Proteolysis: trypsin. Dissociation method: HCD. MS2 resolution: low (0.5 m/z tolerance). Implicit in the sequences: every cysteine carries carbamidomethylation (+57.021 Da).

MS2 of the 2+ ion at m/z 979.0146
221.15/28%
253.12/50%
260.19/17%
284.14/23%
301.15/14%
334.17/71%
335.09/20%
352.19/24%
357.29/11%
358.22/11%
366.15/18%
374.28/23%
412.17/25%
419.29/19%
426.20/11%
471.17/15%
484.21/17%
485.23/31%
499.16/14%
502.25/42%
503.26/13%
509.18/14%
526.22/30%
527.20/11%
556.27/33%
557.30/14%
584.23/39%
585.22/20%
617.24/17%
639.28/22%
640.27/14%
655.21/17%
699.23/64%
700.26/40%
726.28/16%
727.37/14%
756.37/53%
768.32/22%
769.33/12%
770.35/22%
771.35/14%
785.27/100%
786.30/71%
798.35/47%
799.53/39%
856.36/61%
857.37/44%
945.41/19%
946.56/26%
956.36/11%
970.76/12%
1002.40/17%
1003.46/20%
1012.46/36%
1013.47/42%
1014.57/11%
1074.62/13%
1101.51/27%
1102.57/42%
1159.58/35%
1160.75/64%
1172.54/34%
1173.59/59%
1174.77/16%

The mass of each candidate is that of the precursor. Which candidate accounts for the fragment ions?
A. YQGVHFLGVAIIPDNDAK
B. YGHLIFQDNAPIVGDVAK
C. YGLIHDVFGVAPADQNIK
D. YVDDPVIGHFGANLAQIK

Option C: YGLIHDVFGVAPADQNIK. Count the b and y ions that match: 4 for A, 6 for B, 18 for C and 3 for D.

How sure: 99%
Interpreted peaks:
b2 221.15
y2 260.19
b3 334.17
y3 374.28
a4 419.29
y4-H2O 484.21
y4 502.25
y4+i 503.26
a5 556.27
b5 584.23
b5+i 585.22
y5 617.24
b6 699.23
y7-NH3 768.32
y7-NH3+i 769.33
a7 770.35
y7 785.27
b7 798.35
y8 856.36
b8 945.41
b9 1002.40
y10 1012.46
b10 1101.51
y11 1159.58
b11 1172.54